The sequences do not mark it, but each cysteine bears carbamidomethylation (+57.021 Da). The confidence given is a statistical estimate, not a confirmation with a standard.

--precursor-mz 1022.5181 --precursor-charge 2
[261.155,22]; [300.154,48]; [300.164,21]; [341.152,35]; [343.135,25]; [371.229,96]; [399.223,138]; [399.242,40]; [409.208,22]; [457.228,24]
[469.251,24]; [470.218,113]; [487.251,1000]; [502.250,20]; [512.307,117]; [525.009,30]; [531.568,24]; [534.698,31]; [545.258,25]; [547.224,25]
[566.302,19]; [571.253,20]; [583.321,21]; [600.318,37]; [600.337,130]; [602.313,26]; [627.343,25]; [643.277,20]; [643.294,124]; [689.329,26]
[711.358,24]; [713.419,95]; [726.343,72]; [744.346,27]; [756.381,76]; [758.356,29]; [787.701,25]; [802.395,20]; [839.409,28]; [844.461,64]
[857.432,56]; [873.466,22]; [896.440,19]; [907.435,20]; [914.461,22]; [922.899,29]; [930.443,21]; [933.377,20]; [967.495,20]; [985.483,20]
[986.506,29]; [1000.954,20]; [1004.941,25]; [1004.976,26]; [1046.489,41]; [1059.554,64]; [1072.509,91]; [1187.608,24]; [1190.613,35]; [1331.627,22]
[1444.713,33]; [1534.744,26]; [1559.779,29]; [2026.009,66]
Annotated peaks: 261.155 y2, 487.251 y4, 600.337 y5, 713.419 y6, 844.461 y7, 1059.554 y9, 1187.608 y11, 930.443 y17(2+), 300.154 b3, 399.223 b4, 512.307 b5, 627.343 b6, 756.381 b7, 857.432 b8, 914.461 b9, 985.483 b10, 1072.509 b11, 1331.627 b13, 1444.713 b14, 470.218 y4-NH3, 758.356 y14-NH3(2+), 839.409 b8-H2O, 896.440 b9-H2O, 371.229 a4, 457.228 internal-VIDE
Candidates:
  AIDVIDETGASQMLLPENK, probability 99%
Modifications: none; Calculated mass: 2043.0194 Da; Error: +1.1 ppm; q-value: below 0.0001; From protein: ClpA, ATP-dependent Clp protease, ATP-binding subunit ClpA (clpA, Q57CX0); Protein positions: 410-428; Species: Brucella abortus; Precursor neutral mass: 2043.022 Da

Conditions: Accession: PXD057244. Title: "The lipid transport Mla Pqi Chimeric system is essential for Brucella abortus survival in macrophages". Taxonomy: Brucella abortus. Conditions of this sample: material: cell lysate; extract: Strep-tag affinity pull-down of MpcA (MagStrep XT beads). Enzyme used for proteolysis: trypsin. The instrument in this experiment was timsTOF Pro.